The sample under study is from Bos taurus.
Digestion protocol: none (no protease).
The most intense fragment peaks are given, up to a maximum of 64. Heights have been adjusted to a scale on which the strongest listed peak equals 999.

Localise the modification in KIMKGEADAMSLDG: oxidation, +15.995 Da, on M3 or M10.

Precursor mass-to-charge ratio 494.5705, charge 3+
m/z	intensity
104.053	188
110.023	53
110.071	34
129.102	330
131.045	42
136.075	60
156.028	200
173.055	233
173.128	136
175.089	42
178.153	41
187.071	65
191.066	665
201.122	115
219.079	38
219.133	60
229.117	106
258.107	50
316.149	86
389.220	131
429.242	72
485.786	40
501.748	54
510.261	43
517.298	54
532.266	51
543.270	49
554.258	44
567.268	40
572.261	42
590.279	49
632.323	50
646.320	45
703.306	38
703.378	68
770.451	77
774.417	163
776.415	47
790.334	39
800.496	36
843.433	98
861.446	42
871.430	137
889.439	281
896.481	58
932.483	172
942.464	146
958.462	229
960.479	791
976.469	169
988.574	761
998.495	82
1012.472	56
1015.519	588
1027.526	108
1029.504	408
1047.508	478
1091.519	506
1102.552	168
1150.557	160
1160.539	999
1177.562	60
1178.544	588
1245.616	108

Agreement with b7 at 774.417, b8 at 889.439 and b9 at 960.479 is found for M3 but not for M10. Answer: M3 (KIM[Oxidation]KGEADAMSLDG).

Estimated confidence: very high, 99%
Labelled peaks: 104.053 [M immonium]; 173.055 [y2-H2O]; 173.128 [internal-SL-CO]; 187.071 [internal-GE]; 191.066 [y2]; 201.122 [internal-SL]; 219.079 [internal-MS]; 229.117 [internal-LD]; 258.107 [internal-GEA]; 316.149 [internal-SLD]; 389.220 [b3]; 646.320 [b12++]; 703.378 [b6]; 774.417 [b7]; 861.446 [a8]; 871.430 [b8-H2O]; 889.439 [b8]; 896.481 [b9-CH4SO]; 932.483 [a9]; 942.464 [b9-H2O]; 960.479 [b9]; 1027.526 [b10-CH4SO]; 1091.519 [b10]; 1150.557 [a11]; 1160.539 [b11-H2O]; 1178.544 [b11]